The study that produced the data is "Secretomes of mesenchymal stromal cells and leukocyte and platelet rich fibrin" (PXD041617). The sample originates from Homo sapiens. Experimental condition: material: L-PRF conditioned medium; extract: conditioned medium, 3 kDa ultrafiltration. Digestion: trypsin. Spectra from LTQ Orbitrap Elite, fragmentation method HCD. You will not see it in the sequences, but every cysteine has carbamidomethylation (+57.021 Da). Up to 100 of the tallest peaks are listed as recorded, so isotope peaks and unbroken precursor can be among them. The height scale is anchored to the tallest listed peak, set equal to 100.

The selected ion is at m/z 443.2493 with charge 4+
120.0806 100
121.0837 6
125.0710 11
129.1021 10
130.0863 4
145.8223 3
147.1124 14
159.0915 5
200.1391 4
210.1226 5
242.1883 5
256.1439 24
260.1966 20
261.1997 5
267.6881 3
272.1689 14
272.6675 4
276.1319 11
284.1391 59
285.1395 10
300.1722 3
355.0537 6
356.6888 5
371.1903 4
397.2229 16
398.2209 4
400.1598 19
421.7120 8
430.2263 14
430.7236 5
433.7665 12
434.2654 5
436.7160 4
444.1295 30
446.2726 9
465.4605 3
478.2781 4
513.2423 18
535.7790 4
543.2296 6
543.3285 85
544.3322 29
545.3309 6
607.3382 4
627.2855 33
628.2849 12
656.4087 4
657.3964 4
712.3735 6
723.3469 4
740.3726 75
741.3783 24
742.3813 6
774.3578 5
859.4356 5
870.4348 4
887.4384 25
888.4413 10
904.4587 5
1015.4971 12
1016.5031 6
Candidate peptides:
  DFHINLFQVLPWLK - 99%
PTMs: none
Monoisotopic mass: 1768.9665 Da
Precursor mass error: +0.9 ppm
Intensity explained: 81%
Organism: Homo sapiens
Residues the ladder does not order: D1-H3
What each peak is:
ion	m/z
immonium F	120.0806
y4	543.3285
b6	740.3726
internal PW	284.1391
b5	627.2855
y4+i	544.3322
b7	887.4384
internal PW-CO	256.1439
b6+i	741.3783
y2	260.1966
b3	400.1598
b4	513.2423
internal LPW	397.2229
y1	147.1124
y4^2	272.1689
b8	1015.4971
b5+i	628.2849
internal FQ	276.1319
y1-H2O	129.1021
internal PW+i	285.1395
b7+i	888.4413
y3	446.2726
a6	712.3735
b8+i	1016.5031
immonium F+i	121.0837
b6+2i	742.3813
y4+2i	545.3309
immonium W	159.0915
y2+i	261.1997
internal FHI	398.2209
y5	656.4087
y1-NH3	130.0863
y4^2+i	272.6675
b6-NH3	723.3469
internal HINL	478.2781
internal WL	300.1722